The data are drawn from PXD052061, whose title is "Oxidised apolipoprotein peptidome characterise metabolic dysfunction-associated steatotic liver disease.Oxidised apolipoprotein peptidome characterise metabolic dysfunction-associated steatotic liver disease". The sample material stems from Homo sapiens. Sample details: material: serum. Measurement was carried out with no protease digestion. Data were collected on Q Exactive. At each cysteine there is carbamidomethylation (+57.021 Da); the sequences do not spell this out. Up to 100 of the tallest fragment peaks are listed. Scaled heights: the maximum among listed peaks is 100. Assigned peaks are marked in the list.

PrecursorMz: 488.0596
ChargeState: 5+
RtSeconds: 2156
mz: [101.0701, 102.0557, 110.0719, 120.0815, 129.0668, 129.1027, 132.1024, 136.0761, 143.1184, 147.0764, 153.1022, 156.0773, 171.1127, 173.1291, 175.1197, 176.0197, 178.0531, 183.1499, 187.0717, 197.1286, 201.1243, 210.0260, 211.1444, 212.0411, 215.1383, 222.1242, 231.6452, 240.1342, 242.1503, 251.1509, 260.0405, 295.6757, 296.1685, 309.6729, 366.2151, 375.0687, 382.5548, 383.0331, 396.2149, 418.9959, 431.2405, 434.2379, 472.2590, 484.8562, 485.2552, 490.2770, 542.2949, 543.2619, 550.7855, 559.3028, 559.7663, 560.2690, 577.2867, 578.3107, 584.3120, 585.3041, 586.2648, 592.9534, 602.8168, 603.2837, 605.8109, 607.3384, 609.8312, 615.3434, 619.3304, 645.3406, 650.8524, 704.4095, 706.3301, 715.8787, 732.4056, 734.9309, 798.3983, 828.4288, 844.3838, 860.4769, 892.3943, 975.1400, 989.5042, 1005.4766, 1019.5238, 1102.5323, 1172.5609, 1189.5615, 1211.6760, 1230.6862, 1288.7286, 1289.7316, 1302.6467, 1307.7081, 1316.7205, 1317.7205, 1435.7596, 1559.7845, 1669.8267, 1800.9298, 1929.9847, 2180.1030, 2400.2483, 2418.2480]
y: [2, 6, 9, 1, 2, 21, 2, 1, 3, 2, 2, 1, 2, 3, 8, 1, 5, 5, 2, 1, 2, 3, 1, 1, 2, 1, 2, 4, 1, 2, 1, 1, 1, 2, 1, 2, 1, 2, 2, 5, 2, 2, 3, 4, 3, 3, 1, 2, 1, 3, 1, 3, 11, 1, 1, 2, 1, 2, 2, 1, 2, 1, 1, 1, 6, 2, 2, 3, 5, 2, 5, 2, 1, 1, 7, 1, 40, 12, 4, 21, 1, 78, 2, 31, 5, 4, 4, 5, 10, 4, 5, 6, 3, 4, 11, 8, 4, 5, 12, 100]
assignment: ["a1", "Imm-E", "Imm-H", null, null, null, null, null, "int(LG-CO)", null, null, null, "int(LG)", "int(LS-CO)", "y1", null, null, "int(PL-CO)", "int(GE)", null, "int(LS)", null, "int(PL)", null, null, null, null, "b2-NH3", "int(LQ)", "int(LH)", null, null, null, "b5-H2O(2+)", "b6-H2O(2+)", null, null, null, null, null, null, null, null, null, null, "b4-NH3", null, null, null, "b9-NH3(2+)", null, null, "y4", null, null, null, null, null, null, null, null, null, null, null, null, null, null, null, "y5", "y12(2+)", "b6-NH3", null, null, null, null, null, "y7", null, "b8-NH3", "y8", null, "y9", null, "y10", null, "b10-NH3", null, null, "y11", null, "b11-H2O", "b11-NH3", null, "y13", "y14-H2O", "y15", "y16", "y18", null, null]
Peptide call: QKLHELQEKLSPLGEEMRDR 99%
Monoisotopic mass: 2435.2591 Da
Mass error: +1.0 ppm
Explained intensity: 53%
Backbone bonds with an ion: 13 of 19
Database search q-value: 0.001
Neutral mass: 2435.262 Da
Order not fixed by the main ion series: Q1-K2, L3-H4, L6-Q7, G14-E15, M17-D19